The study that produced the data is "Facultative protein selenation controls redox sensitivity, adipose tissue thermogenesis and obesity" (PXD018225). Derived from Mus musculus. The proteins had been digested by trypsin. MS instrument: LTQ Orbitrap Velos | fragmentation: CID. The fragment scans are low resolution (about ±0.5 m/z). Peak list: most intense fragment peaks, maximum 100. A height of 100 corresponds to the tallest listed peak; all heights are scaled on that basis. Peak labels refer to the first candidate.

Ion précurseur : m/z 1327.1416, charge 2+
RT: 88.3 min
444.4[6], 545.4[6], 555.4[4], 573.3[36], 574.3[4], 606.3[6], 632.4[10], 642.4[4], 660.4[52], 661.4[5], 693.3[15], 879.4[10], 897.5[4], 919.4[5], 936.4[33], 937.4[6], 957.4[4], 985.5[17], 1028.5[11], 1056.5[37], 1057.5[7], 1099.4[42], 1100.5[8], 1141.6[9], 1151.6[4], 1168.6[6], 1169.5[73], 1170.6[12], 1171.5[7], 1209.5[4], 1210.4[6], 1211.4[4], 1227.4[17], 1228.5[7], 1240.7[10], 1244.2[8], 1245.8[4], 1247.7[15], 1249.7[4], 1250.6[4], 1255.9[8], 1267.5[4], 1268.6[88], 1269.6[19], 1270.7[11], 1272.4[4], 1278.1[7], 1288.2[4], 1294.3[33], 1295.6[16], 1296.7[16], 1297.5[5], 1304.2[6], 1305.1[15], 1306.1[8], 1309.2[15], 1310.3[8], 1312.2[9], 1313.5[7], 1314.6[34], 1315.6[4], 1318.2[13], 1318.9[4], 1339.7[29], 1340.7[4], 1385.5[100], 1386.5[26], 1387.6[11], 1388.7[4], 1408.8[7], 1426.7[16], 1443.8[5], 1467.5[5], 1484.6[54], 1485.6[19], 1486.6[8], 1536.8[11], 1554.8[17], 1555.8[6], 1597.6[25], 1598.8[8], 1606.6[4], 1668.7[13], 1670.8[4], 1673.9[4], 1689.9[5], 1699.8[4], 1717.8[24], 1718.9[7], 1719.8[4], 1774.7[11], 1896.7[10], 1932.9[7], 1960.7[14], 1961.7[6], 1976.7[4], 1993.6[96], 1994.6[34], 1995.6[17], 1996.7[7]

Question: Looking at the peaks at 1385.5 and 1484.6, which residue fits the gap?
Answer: The observed gap, 99.1, agrees with the residue mass of valine (V), 99.1.

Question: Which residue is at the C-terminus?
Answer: Arginine, symbol R.

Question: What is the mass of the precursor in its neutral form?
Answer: 2652.269 Da, the result of (m/z minus 1.00728) times 2.

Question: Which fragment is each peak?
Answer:
444.4,b2
545.4,a3
555.4,b3-H2O
573.3,b3
574.3,b3 M+1
606.3,y5
632.4,a4
642.4,b4-H2O
660.4,b4
661.4,b4 M+1
693.3,y6
879.4,y7
919.4,y8-NH3
936.4,y8
937.4,y8 M+1
957.4,a6
985.5,b6
1028.5,a7
1056.5,b7
1057.5,b7 M+1
1099.4,y9
1100.5,y9 M+1
1141.6,a8
1151.6,b8-H2O
1169.5,b8
1170.6,b8 M+1
1209.5,y10-H2O
1210.4,y10-NH3
1211.4,y10-NH3 M+1
1227.4,y10
1228.5,y10 M+1
1240.7,a9
1250.6,b9-H2O
1268.6,b9
1269.6,b9 M+1
1314.6,y11
1315.6,y11 M+1
1318.2,precursor-H2O^2
1339.7,b10
1340.7,b10 M+1
1385.5,y12
1386.5,y12 M+1
1408.8,b11-H2O
1426.7,b11
1467.5,y13-NH3
1484.6,y13
1485.6,y13 M+1
1536.8,b12-H2O
1554.8,b12
1555.8,b12 M+1
1597.6,y14
1598.8,y14 M+1
1668.7,y15
1689.9,a13
1699.8,b13-H2O
1717.8,b13
1718.9,b13 M+1
1774.7,b14
1896.7,y16
1932.9,a15
1976.7,y17-NH3

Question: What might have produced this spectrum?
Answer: (tmt)-LTESPC(nem)ALVASQYGWSGNMER
Confidence: 99%

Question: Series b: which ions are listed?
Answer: b2, b3, b4, b6, b7, b8, b9, b10, b11, b12, b13 and b14.

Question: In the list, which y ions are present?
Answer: y5, y6, y7, y8, y9, y10, y11, y12, y13, y14, y15 and y16.

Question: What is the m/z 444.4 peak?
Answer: You are looking at b2 at m/z 444.4, which corresponds to the first 2 residues (LT), charge 1+.

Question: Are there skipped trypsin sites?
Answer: No missed sites.